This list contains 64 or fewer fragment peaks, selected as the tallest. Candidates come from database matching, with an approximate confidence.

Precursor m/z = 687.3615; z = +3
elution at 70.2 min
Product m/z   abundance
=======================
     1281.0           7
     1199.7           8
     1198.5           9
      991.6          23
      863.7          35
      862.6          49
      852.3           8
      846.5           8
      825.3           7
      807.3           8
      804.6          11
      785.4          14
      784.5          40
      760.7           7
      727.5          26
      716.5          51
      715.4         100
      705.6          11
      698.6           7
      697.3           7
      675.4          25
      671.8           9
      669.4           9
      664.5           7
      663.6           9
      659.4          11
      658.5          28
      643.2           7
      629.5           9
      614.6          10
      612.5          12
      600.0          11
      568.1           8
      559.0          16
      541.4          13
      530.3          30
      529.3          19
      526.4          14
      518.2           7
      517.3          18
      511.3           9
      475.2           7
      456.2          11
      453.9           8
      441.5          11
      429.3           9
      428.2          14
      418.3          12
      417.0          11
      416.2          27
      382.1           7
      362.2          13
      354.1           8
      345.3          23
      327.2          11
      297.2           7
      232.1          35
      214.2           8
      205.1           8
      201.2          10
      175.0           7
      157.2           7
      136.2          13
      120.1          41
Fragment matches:
715.4	y7
716.5	y7 isotope
862.6	y8
120.1	imm(F)
784.5	b8
232.1	y2
863.7	y8 isotope
658.5	y6
416.2	y4
727.5	b7
345.3	y3
991.6	y9
529.3	y5
785.4	b8 isotope
526.4	b11-H2O++
428.2	b4
541.4	b5
612.5	b6
327.2	y3-H2O
659.4	y6 isotope
600.0	b12++
441.5	b9++
1198.5	b12
157.2	y1-H2O
175.0	y1
760.7	y15++
297.2	b3-H2O
698.6	y7-NH3
Call: KGEIIADGPSTEFGELALGR (0.99)
Modified residues: none | Molecular formula: C90H146N24O31 | Calculated mass: 2059.0586 Da | Matched intensity: 63% | Bond coverage: 15 of 19 | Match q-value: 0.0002 | From protein: DNA-directed RNA polymerase subunit beta (rpoB, A9W8N8) | Organism: Methylorubrum extorquens | Measured neutral mass: 2059.063 Da | Residues whose order the peaks leave open: K1-I4, S10-T11

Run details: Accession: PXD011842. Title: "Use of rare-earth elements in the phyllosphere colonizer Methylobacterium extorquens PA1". Sampled organism(s): Methylorubrum extorquens PA1. The study examines how rare-earth elements such as La3+ regulate methanol dehydrogenases and other proteins in the phyllosphere bacterium Methylobacterium extorquens PA1. Proteomes of bacteria recovered from Arabidopsis thaliana leaves (in planta) were compared with those of bacteria grown on plates, and La3+-regulated proteins were identified in defined media. Conditions of this sample: strain: PA1; material: bacterial cells. Proteins were cut into peptides with trypsin. The measurements used Orbitrap Fusion as the mass spectrometer and HCD for fragmentation. Fragment masses are of low resolution, good to about 0.5 m/z.